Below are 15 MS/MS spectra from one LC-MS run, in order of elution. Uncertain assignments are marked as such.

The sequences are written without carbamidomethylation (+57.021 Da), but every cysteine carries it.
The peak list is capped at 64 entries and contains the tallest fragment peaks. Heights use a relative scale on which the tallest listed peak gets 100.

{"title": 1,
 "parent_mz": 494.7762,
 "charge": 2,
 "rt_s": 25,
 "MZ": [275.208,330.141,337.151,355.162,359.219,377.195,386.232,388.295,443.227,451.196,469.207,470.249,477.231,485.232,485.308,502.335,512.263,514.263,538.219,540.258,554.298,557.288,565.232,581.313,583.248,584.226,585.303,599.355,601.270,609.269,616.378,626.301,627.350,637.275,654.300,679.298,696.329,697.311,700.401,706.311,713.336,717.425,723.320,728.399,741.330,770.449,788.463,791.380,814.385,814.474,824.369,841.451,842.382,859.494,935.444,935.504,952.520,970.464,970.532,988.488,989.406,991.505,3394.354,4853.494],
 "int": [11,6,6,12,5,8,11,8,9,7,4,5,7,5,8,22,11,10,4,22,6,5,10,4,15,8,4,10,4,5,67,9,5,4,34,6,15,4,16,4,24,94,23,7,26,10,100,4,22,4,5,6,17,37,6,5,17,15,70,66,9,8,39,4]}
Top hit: EAATNNLKK
Est. probability: 0.99
Alternatives: none
Matched intensity: 44% | Order not shown by the fragments: none
Interpreted peaks: 788.463 = y7, 717.425 = y6, 616.378 = y5, 859.494 = y8, 502.335 = y4, 700.401 = y6-NH3, 583.248 = b6-H2O, 696.329 = b7-H2O, 355.162 = b4-H2O, 275.208 = y2, 599.355 = y5-NH3, 770.449 = y7-H2O, 443.227 = int TNNL, 388.295 = y3, 584.226 = b6-NH3, 485.308 = y4-NH3, 330.141 = int TNN, 359.219 = y6++, 697.311 = b7-NH3, 469.207 = b5-H2O

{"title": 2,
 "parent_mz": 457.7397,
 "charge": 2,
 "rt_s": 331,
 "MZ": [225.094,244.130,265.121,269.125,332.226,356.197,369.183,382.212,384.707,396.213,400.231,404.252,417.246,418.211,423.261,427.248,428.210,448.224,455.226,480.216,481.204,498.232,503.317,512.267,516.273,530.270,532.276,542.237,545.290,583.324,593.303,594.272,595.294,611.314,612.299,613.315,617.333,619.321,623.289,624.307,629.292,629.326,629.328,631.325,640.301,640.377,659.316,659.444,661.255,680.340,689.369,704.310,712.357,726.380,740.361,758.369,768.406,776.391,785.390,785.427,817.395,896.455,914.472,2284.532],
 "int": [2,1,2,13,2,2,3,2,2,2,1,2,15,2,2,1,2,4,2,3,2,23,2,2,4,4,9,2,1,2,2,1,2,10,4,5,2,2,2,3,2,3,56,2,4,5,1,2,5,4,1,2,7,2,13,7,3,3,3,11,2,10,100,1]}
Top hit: ERPDLER
Est. probability: 0.98
Alternatives: none
Matched intensity: 54% | Order not shown by the fragments: none
Interpreted peaks: 914.472 = precursor, 498.232 = b4, 417.246 = y3, 740.361 = b6, 269.125 = b2-NH3, 785.427 = y6, 611.314 = b5, 532.276 = y4, 612.299 = y5-NH3, 480.216 = b4-H2O, 768.406 = y6-NH3, 629.326 = y5, 593.303 = b5-H2O, 583.324 = a5, 481.204 = b4-NH3, 384.707 = y6-NH3++

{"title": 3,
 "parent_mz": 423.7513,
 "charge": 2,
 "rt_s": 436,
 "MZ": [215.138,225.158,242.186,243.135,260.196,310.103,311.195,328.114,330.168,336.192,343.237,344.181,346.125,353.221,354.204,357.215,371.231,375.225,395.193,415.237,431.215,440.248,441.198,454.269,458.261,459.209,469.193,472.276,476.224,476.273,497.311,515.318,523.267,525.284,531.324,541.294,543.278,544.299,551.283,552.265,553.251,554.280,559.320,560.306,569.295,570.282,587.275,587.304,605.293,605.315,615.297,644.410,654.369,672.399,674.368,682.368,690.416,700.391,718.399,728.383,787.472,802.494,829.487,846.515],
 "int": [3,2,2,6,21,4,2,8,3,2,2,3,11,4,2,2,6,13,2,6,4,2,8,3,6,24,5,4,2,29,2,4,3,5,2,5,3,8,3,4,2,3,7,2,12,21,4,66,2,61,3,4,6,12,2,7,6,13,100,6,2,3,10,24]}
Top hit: KLETDLK
Est. probability: 0.45
Alternatives: KIETDLK [0.45]
The I/L forms fit the peaks equally well.
Interpreted peaks (first sequence): 718.399 = y6, 587.304 = b5, 605.315 = y5, 476.273 = y4, 459.209 = int LETD, 570.282 = b5-NH3, 260.196 = y2, 375.225 = y3, 700.391 = b6, 569.295 = b5-H2O, 346.125 = int ETD, 328.114 = int ETD-H2O, 682.368 = b6-H2O, 371.231 = b3, 458.261 = y4-H2O, 415.237 = precursor-NH3++, 243.135 = int LE, 472.276 = b4, 353.221 = b3-H2O, 215.138 = int LE-CO, 330.168 = int TDL, 454.269 = b4-H2O, 344.181 = int LET, 242.186 = b2, 354.204 = b3-NH3, 225.158 = b2-NH3, 343.237 = a3, 357.215 = y3-H2O

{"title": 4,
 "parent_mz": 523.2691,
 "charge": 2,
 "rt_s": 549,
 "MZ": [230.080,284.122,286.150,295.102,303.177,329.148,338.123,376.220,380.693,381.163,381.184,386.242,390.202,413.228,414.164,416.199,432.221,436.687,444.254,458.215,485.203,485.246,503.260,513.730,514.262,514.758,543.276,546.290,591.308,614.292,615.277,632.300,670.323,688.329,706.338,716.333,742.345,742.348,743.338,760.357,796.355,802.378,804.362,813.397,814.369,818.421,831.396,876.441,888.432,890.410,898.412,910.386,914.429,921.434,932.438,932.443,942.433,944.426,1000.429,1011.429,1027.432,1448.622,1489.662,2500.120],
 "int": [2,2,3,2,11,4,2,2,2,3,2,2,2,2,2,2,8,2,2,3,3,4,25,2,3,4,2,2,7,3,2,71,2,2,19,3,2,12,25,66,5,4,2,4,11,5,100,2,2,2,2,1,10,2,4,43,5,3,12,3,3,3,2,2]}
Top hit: LTAQEAEQR
Est. probability: 0.60
Alternatives: LTAEQAEQR [0.15]
The peaks leave doubt about the order of one residue pair.
Interpreted peaks (first sequence): 831.396 = y7, 632.300 = y5, 760.357 = y6, 932.443 = y8, 743.338 = y6-NH3, 503.260 = y4, 742.348 = y6-H2O, 303.177 = y2, 814.369 = y7-NH3, 914.429 = y8-H2O, 432.221 = y3, 329.148 = int AQE, 514.758 = precursor-NH3++, 485.246 = y4-H2O, 458.215 = y8-NH3++, 614.292 = y5-H2O, 514.262 = precursor-H2O++, 286.150 = y2-NH3, 543.276 = b5, 615.277 = y5-NH3, 416.199 = y7++

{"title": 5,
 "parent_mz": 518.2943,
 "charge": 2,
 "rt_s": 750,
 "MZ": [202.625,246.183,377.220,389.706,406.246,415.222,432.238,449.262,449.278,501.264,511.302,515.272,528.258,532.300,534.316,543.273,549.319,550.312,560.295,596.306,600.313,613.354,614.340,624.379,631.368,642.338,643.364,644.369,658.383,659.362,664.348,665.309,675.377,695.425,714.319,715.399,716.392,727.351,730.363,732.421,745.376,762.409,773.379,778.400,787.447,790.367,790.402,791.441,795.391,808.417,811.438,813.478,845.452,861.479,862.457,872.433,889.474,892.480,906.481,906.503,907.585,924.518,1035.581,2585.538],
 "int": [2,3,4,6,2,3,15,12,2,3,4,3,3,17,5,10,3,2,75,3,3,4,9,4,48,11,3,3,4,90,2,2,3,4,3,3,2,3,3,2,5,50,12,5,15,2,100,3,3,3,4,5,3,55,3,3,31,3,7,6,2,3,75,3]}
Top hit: RFQQVMVK
Est. probability: 0.95
Alternatives: none
Matched intensity: 77% | Order not shown by the fragments: R1-F2
Interpreted peaks: 790.402 = b6, 659.362 = b5, 1035.581 = precursor, 560.295 = b4, 861.479 = a7, 762.409 = a6, 631.368 = a5, 889.474 = b7, 532.300 = a4, 432.238 = b3, 773.379 = b6-NH3, 642.338 = b5-NH3, 543.273 = b4-NH3, 377.220 = y3, 872.433 = b7-NH3, 862.457 = y7-NH3, 246.183 = y2, 732.421 = y6

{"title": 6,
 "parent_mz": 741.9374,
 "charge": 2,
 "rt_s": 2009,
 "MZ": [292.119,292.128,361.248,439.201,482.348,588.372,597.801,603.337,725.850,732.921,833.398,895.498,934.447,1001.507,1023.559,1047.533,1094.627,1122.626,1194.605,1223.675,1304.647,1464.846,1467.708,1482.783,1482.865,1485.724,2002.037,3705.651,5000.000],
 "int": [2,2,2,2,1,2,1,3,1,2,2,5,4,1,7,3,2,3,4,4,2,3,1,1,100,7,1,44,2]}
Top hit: VLLRPSNDQVTIK
Est. probability: 0.90
Alternatives: none
Matched intensity: 59% | Order not shown by the fragments: V1-R4, P5-D8, I12-K13
Interpreted peaks: 1482.865 = precursor, 1023.559 = b9, 895.498 = b8, 1223.675 = b11, 1122.626 = b10, 603.337 = b11-H2O++, 588.372 = y5, 361.248 = y3, 1094.627 = a10, 482.348 = b4

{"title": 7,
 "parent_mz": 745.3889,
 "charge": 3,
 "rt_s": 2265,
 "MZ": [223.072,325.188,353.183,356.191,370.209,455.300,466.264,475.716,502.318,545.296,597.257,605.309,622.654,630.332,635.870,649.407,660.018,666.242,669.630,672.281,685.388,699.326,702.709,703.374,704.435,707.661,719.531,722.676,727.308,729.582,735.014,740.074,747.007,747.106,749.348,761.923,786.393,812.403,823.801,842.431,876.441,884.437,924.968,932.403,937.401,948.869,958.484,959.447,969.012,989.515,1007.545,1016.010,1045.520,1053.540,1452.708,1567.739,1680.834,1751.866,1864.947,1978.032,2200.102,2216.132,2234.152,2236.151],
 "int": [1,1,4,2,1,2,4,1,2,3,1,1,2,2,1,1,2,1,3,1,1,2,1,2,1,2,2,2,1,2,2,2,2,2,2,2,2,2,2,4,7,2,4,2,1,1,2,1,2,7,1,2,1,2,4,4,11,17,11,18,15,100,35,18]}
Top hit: QQLLAIDRPHIEQCQTQR
Est. probability: 0.90
Alternatives: none
Matched intensity: 38% | Order not shown by the fragments: R8-R18
Interpreted peaks: 2234.152 = precursor, 1978.032 = y16, 1751.866 = y14, 1680.834 = y13, 1864.947 = y15, 989.515 = y16++, 876.441 = y14++, 1567.739 = y12, 353.183 = b3-NH3, 1452.708 = y11, 466.264 = b4-NH3, 660.018 = y16+++, 1053.540 = y17++, 932.403 = y7-NH3, 370.209 = b3, 605.309 = int PHIEQ, 649.407 = b6-H2O

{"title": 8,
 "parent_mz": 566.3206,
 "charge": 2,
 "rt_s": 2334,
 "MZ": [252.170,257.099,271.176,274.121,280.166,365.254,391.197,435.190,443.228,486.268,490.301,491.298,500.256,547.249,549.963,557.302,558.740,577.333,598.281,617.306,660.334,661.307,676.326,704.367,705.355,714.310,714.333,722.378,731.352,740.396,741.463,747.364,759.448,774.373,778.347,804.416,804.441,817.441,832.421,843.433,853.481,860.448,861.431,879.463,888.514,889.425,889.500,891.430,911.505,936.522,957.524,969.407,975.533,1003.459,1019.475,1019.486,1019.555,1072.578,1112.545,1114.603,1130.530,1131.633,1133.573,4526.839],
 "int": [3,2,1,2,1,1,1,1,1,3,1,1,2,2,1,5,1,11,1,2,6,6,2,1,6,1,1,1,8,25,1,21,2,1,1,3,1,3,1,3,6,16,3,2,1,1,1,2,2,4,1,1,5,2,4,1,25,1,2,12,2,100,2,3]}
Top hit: RSELMNIIR
Est. probability: 0.90
Alternatives: none
Matched intensity: 37% | Order not shown by the fragments: none
Interpreted peaks: 1131.633 = precursor, 731.352 = b6, 975.533 = y8, 486.268 = b4, 759.448 = y6, 617.306 = b5, 888.514 = y7, 714.333 = b6-NH3, 271.176 = y2-NH3, 957.524 = b8

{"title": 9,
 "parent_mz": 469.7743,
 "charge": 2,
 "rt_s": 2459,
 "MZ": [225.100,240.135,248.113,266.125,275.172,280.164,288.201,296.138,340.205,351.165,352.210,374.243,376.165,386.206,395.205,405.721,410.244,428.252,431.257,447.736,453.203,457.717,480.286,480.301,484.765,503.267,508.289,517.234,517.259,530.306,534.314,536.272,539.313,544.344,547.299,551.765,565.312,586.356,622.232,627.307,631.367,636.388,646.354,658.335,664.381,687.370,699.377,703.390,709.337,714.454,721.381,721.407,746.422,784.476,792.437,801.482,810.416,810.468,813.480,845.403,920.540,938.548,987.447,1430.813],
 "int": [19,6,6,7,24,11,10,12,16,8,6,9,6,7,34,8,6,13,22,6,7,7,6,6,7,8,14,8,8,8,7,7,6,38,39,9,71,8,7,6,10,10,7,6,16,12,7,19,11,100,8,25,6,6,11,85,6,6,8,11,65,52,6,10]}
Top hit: HSLVQVQK
Est. probability: 0.65
Alternatives: none
Interpreted peaks: 714.454 = y6, 801.482 = y7, 565.312 = b5, 938.548 = precursor, 547.299 = b5-H2O, 275.172 = y2, 225.100 = b2, 664.381 = b6, 428.252 = int SLVQ, 792.437 = b7, 636.388 = a6, 374.243 = y3

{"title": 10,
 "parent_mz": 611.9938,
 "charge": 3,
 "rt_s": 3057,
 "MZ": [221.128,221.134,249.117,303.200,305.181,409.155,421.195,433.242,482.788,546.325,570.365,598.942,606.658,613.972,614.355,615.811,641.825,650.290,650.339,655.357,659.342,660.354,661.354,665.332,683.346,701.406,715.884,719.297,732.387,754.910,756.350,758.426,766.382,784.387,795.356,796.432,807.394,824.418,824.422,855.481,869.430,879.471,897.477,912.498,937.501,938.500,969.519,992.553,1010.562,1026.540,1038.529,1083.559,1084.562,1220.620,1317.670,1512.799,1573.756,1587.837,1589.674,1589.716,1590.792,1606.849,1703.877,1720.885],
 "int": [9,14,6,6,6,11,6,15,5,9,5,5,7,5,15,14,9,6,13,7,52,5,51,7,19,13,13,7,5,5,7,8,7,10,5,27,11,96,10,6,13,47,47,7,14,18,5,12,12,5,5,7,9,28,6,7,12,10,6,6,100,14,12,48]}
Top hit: KQAVNINELYQNPFR
Est. probability: 0.45
Alternatives: none
Interpreted peaks: 824.418 = y6, 661.354 = y5, 897.477 = b8, 879.471 = b8-H2O, 937.501 = y7, 992.553 = b9-H2O, 1010.562 = b9, 807.394 = y6-NH3, 1512.799 = b13

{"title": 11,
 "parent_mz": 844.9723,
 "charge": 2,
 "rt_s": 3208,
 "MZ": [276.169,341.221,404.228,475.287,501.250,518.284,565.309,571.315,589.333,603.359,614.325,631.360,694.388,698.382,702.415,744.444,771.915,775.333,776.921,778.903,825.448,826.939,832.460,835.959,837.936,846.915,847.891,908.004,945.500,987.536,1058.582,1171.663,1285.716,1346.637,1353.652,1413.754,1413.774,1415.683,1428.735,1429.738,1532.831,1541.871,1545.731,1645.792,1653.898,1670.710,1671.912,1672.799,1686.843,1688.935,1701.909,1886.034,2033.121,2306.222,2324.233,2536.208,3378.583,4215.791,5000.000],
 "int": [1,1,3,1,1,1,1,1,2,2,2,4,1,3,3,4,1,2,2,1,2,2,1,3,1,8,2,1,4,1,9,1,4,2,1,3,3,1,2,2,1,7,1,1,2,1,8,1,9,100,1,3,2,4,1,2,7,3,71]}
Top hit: FKQNILNELNSAGIK
Est. probability: 0.95
Alternatives: FKQNILNELNTAGVK [0.05]
More than one sequence is compatible with the scan.
Matched intensity: 51% | Order not shown by the fragments: N7-E8, S11-G13
Interpreted peaks (first sequence): 1688.935 = precursor, 1058.582 = y10, 1541.871 = y14, 631.360 = b5, 945.500 = y9, 744.444 = b6, 1285.716 = y12, 835.959 = precursor-H2O++, 698.382 = y13-H2O++, 702.415 = y7, 1413.774 = y13, 404.228 = b3, 1429.738 = b13, 603.359 = a5, 614.325 = b5-NH3, 589.333 = y6, 1171.663 = y11, 771.915 = b14++, 276.169 = b2, 501.250 = b4-NH3, 987.536 = b8, 475.287 = y5, 571.315 = y6-H2O

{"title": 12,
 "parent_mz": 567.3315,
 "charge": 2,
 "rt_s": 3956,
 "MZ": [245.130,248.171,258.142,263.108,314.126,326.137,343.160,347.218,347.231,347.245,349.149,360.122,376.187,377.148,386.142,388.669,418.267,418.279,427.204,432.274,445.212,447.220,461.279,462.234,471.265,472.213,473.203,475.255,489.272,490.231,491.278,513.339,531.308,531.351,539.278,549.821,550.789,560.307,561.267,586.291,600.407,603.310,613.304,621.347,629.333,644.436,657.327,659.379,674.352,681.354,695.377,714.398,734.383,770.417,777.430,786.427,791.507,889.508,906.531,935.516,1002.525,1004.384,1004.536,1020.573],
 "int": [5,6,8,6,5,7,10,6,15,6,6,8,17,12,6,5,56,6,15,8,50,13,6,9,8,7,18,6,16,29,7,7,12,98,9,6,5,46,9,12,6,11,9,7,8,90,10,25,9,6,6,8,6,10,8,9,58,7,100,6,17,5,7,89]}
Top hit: LNDFLLAVTK
Est. probability: 0.98
Alternatives: none
Matched intensity: 61% | Order not shown by the fragments: V8-K10
Interpreted peaks: 906.531 = y8, 531.351 = y5, 644.436 = y6, 1020.573 = y9, 791.507 = y7, 418.267 = y4, 490.231 = b4, 473.203 = b4-NH3, 376.187 = int DFL, 489.272 = int DFLL, 347.231 = y3, 586.291 = b5-NH3, 377.148 = int NDF, 603.310 = b5, 343.160 = b3, 770.417 = b7-NH3, 462.234 = a4, 889.508 = y8-NH3, 326.137 = b3-NH3, 513.339 = y5-H2O

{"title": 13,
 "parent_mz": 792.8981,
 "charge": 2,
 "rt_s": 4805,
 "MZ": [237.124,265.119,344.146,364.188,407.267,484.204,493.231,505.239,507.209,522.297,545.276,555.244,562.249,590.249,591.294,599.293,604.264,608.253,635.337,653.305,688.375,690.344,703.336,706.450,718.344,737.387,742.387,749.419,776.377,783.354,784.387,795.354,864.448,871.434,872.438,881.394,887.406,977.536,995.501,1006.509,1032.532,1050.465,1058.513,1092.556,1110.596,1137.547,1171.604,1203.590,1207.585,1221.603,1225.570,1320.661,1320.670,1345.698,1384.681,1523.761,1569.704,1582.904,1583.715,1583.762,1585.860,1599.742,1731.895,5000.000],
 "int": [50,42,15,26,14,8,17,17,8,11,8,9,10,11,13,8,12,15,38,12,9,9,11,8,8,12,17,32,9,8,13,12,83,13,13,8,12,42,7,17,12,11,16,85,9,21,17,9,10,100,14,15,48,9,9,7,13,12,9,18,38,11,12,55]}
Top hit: TYVEDIDLNDFIK
Est. probability: 0.99
Alternatives: none
Matched intensity: 51% | Order not shown by the fragments: T1-Y2, L8-N9, F11-K13
Interpreted peaks: 1221.603 = y10, 1092.556 = y9, 864.448 = y7, 237.124 = a2, 1320.670 = y11, 265.119 = b2, 977.536 = y8, 749.419 = y6, 364.188 = b3, 493.231 = b4, 608.253 = b5, 344.146 = int VED, 407.267 = y3, 784.387 = precursor-NH3++, 590.249 = b5-H2O, 703.336 = b6-H2O, 522.297 = y4, 1203.590 = y10-H2O, 507.209 = int YVED

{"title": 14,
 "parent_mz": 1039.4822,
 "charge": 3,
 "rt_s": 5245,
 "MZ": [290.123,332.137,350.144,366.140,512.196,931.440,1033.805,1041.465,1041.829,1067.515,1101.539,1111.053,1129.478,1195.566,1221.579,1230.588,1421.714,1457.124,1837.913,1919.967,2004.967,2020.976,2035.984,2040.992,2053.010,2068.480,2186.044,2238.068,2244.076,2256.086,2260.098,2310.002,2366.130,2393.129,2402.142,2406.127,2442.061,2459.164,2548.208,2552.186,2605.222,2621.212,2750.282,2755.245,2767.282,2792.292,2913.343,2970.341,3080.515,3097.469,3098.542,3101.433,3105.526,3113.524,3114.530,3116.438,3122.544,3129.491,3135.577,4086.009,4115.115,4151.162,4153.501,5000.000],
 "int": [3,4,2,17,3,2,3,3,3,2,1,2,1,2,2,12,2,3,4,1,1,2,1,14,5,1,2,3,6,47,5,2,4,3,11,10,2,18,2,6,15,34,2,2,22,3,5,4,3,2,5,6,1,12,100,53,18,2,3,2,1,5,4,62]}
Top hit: QNYYGSLHIDVAICLTNIGCIYTDQGK
Est. probability: 0.20
Alternatives: LQTQSSNEESSTGYGNNVTSSRQQEEKK [0.15]
More than one sequence is compatible with the scan.
Interpreted peaks (first sequence): 3116.438 = precursor, 2767.282 = b24-H2O, 2040.992 = y18, 2406.127 = b21, 2552.186 = b22-NH3, 2913.343 = b25, 2970.341 = b26, 1033.805 = precursor-NH3+++, 1041.465 = y9, 2548.208 = y23

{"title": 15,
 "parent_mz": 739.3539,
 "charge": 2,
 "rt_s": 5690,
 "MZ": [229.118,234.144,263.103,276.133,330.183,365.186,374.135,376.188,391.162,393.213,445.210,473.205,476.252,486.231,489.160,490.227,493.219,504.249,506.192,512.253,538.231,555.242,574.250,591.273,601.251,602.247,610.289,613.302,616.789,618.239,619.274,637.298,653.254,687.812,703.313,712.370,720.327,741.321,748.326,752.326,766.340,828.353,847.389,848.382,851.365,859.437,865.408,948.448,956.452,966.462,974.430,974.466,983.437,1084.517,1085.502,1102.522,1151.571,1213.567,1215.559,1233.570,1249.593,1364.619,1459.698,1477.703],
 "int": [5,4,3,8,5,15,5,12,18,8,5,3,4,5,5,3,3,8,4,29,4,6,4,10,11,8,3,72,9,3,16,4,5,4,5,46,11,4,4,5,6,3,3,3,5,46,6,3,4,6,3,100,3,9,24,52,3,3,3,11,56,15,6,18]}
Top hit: LDFQEFVSFMSK
Est. probability: 0.95
Alternatives: none
Matched intensity: 52% | Order not shown by the fragments: E5-S8, S11-K12
Interpreted peaks: 974.466 = y8, 1249.593 = y10, 1102.522 = y9, 512.253 = y4, 1085.502 = y9-NH3, 1477.703 = precursor, 391.162 = int DFQ, 1364.619 = y11, 365.186 = y3, 376.188 = b3, 616.789 = y10-NH3++, 1084.517 = y9-H2O, 504.249 = b4, 276.133 = int FQ, 966.462 = b8, 229.118 = b2, 486.231 = b4-H2O, 234.144 = y2, 476.252 = a4, 956.452 = y8-H2O, 948.448 = b8-H2O, 263.103 = int DF

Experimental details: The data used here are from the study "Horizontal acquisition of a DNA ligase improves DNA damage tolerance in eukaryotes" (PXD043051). The biological material was derived from Adineta vaga. Recorded for this sample: material: whole animal soluble protein extract. The enzyme used for digestion was trypsin. Acquired on timsTOF Pro.